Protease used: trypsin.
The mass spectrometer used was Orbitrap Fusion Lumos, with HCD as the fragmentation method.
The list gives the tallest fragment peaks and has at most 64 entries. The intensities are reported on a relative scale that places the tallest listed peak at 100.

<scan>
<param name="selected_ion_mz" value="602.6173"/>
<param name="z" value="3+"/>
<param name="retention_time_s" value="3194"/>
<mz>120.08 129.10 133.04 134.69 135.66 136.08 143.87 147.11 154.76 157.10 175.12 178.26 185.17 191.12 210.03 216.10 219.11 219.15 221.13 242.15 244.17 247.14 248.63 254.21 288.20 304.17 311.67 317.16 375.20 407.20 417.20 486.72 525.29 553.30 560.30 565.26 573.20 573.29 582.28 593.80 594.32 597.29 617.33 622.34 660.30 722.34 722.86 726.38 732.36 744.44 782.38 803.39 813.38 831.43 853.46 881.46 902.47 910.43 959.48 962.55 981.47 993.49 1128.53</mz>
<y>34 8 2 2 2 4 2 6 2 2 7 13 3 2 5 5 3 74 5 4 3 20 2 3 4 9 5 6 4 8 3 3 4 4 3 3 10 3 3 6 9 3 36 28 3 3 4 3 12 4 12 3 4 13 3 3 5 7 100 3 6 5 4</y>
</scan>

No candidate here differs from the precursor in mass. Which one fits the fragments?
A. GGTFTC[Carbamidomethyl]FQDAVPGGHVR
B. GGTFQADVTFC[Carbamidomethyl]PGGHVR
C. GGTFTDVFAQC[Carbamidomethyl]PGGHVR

Option C. Matched b and y ions per candidate: 6 for A, 7 for B and 10 for C.

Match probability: 0.99
Peak assignments: 120.08: immonium F, 622.34: y6, 782.38: y7, 910.43: y8, 175.12: y1, 981.47: y9, 311.67: y6++, 216.10: b3, 525.29: y5, 1128.53: y10, 722.34: y13++, 660.30: b7-H2O, 133.04: immonium C(cam)
Probable co-eluting peptide: FVGAVDPIMEK (2+, m/z 603.31): 147.11: y1, 247.14: b2, 304.17: b3, 375.20: b4, 407.20: y3, 617.33: y5, 732.36: y6, 831.43: y7, 902.47: y8, 959.48: y9